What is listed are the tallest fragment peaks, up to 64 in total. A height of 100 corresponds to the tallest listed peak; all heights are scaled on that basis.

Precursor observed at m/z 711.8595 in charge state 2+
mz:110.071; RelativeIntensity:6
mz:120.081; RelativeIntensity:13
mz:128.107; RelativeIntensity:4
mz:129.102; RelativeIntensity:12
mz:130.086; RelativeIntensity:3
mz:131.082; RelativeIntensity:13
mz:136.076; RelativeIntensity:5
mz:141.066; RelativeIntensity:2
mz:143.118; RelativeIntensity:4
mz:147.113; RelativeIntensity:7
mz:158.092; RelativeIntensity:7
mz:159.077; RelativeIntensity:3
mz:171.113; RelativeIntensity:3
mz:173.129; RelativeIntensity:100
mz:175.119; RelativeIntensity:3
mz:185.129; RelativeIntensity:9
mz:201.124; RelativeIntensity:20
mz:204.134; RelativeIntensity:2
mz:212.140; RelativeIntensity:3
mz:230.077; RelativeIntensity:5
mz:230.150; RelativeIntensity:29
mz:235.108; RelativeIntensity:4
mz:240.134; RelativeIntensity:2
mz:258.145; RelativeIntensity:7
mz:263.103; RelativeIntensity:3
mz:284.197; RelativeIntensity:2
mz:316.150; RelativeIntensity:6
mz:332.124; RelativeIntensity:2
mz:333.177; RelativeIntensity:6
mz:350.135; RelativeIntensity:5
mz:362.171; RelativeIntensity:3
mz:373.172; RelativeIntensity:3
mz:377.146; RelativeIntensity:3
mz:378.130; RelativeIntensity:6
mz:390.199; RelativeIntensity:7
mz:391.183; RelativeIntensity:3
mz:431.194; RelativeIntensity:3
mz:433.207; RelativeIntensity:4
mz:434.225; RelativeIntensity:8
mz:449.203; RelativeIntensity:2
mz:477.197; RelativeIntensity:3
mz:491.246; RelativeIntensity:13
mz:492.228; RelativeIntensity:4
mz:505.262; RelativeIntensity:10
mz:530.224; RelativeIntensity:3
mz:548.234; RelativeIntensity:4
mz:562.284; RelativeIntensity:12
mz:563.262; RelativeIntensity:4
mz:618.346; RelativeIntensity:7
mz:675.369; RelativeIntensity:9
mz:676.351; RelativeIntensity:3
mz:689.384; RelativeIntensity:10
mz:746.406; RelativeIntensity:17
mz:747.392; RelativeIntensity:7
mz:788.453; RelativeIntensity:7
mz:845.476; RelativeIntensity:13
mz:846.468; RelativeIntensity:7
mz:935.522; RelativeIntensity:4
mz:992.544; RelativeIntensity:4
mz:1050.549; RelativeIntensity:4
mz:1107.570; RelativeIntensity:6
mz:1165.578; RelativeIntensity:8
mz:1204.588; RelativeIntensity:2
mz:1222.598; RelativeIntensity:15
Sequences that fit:
  TVDN(deam)FVALATGEKG [almost certain]
PTMs: deamidation on N4 | Error: +0.4 ppm | Explained intensity: 68% | Cleavages seen: 11 of 13 | From protein: Peptidyl-prolyl cis-trans isomerase B (PPIB, P23284) | Protein positions: 72-85 | Measured neutral mass: 1421.704 Da
Peak identities: y2 +KG = 204.134 | y3 +E = 333.177 | y4 +G = 390.199 | y5 +T = 491.246 | y6 +A = 562.284 | y7 +L = 675.369 | y8 +A = 746.406 | y9 +V = 845.476 | y10 +F = 992.544 | y11 +N(deam) = 1107.570 | y12 +D = 1222.598 | b2 +TV = 201.124 | b3 +D = 316.150 | y4-NH3 = 373.172 | y12-H2O = 1204.588 | a2 = 173.129 | internal-TG-CO = 131.082 | internal-TG-H2O = 141.066 | internal-VA-CO = 143.118 | internal-TG = 159.077 | internal-VA = 171.113 | internal-AL = 185.129 | internal-EK-CO = 230.150 | internal-N(deam)F-CO = 235.108 | internal-EK-H2O = 240.134 | internal-EK = 258.145 | internal-N(deam)F = 263.103 | internal-VAL = 284.197 | internal-N(deam)FV = 362.171 | internal-DN(deam)F = 378.130 | internal-N(deam)FVA = 433.207 | internal-VDN(deam)F = 477.197 | F immonium = 120.081

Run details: The biological source of the sample is Homo sapiens. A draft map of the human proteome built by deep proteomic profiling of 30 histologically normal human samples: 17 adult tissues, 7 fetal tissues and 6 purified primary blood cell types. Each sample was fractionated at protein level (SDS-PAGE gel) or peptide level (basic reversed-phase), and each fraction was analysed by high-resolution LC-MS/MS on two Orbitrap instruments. Recorded for this sample: clinical group: histologically normal; time: fetal; material: testis; extract: SDS-PAGE gel protein fractionation; method: gel fractionation, LTQ Orbitrap Velos; fraction: 22. The peptide ions were fragmented by HCD.